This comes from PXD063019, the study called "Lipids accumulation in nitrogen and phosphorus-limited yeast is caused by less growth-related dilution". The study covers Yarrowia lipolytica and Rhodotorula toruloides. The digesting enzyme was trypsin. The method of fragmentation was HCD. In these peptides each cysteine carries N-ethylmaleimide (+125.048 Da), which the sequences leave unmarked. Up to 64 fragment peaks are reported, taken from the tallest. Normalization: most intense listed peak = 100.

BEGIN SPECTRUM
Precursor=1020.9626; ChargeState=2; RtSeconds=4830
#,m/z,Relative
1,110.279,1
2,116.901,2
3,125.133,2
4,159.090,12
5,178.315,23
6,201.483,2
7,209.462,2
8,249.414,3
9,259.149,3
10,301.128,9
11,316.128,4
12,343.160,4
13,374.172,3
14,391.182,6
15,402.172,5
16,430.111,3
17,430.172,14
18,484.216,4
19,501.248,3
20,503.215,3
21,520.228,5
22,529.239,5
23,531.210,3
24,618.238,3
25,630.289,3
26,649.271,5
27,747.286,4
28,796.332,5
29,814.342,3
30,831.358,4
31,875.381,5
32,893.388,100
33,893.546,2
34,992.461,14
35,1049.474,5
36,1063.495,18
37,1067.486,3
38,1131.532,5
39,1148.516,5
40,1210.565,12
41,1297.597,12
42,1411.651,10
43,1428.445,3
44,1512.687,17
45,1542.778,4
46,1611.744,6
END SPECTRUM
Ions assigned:
ion	m/z
y3	391.182
y4	520.228
y5	649.271
y6	796.332
y7	893.388
y8	992.461
y9	1063.495
y10	1210.565
y11	1297.597
y12	1411.651
y13	1512.687
y14	1611.744
b3	301.128
b4	430.172
b5	529.239
b6	630.289
b8	831.358
b10	1049.474
b11	1148.516
y7-H2O	875.381
b8-NH3	814.342
b11-NH3	1131.532
a5	501.248
int WE	316.128
int PFE	374.172
int PFEE	503.215
int PFEED	618.238
int PFEEDE	747.286
imm W	159.090
Assignment: GGWEVTNSFAVPFEEDEK
Confidence: confident
PTMs: none; Cleavages seen: 13 of 17; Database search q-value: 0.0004; Stretches of unproven order: G1-W3, D16-K18